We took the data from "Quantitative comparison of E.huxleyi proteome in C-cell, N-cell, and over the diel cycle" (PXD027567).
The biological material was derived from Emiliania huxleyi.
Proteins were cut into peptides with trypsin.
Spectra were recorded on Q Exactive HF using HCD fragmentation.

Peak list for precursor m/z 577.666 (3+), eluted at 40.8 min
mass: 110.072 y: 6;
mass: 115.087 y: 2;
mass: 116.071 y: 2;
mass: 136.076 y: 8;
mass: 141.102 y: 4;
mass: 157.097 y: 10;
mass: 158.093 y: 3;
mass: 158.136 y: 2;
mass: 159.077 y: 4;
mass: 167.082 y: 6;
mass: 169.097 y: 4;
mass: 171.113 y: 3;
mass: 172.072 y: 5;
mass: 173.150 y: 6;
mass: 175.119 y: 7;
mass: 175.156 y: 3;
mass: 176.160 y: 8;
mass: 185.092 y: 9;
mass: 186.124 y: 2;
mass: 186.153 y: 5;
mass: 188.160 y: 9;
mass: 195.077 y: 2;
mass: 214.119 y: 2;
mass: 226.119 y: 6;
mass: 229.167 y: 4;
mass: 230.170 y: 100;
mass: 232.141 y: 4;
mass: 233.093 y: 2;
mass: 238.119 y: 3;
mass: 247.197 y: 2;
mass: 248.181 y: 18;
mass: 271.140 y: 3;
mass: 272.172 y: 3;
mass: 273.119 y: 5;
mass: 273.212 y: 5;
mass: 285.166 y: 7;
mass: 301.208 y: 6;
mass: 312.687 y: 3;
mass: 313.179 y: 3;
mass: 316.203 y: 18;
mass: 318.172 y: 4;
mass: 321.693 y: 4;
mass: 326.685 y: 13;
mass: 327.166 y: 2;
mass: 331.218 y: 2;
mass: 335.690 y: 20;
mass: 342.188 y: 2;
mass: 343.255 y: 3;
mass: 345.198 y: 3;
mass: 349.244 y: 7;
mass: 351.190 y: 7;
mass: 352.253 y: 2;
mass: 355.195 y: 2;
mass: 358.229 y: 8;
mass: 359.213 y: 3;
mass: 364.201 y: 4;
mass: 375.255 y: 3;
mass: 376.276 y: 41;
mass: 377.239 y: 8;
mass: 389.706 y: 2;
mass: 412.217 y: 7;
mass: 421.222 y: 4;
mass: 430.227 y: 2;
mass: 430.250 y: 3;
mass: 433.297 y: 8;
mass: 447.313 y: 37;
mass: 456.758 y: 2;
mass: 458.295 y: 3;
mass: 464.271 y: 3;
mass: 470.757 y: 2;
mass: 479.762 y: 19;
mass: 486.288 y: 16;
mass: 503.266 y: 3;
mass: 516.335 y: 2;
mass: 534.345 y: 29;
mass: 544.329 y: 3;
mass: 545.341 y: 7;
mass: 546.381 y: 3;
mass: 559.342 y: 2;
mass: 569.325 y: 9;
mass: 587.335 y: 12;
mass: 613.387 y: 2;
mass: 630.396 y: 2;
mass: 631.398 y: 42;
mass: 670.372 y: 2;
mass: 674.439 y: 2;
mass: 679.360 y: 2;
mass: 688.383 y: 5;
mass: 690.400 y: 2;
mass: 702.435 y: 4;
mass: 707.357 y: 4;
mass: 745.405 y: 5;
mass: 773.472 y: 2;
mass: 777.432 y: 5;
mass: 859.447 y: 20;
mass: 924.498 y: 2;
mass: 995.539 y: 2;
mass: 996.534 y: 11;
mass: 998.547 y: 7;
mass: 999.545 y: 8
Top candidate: (+229.16)-AGQTTGNVAAPSAK(+229.16)
Conf.: secure
Mods: a TMT 6/10/11-plex tag on the N-terminus and a TMT 6/10/11-plex tag on K14 | Molecular formula: C68[13C]8H129N19[15N]2O24 | Explained intensity: 51% | Bond coverage: 13 of 13 | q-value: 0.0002 | Measured neutral mass: 1729.976 Da
Interpreted peaks: 230.170 (intact tag); 271.140 (internal-GNV); 273.119 (internal-TGN); 273.212 (a1); 301.208 (b1); 316.203 (y4^2); 327.166 (internal-AAPS); 358.229 (b2); 376.276 (y1); 447.313 (y2); 458.295 (a3); 486.288 (b3); 516.335 (y3-18); 534.345 (y3); 559.342 (a4); 569.325 (b4-18); 587.335 (b4); 613.387 (y4-18); 631.398 (y4); 670.372 (b5-18); 688.383 (b5); 702.435 (y5); 745.405 (b6); 773.472 (y6); 859.447 (b7)